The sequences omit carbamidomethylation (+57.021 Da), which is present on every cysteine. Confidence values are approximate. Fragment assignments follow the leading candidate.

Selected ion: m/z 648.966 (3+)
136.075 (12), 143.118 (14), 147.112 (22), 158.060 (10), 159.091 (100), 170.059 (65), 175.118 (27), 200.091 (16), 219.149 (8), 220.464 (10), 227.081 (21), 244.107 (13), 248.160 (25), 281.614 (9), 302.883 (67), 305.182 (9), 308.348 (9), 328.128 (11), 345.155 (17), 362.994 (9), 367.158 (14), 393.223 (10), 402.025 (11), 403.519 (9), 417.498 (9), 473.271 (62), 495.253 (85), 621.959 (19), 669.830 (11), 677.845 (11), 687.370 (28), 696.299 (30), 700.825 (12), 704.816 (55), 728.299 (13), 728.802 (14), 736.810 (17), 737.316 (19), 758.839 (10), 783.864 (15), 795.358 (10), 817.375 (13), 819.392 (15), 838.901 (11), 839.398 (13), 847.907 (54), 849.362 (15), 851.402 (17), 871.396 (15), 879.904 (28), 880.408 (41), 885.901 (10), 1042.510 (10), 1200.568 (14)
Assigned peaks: 147.112 -> y1, 248.160 -> y2, 473.271 -> y4, 851.402 -> y14(2+), 879.904 -> y15(2+), 244.107 -> b2, 345.155 -> b3, 696.299 -> b6, 736.810 -> b12(2+), 849.362 -> b14(2+), 819.392 -> y14-CH4SO(2+), 847.907 -> y15-CH4SO(2+), 871.396 -> y15-NH3(2+), 728.299 -> b12-NH3(2+), 159.091 -> imm(W), 728.802 -> b12-NH3(2+) M+1, 737.316 -> b12(2+) M+1, 880.408 -> y15(2+) M+1
Peptide call: WGTLTDCVVM[Oxidation]RDPQTK and a sodium ion in place of a proton (+21.982 Da), position not fixed by the fragments
ID confidence: toss-up, 40%
Measured neutral mass: 1943.876 Da

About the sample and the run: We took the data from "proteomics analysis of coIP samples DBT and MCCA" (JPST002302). Sample source (organism): Mus musculus. Proteolysis: trypsin. Spectra were acquired by HCD fragmentation; the instrument was Q Exactive.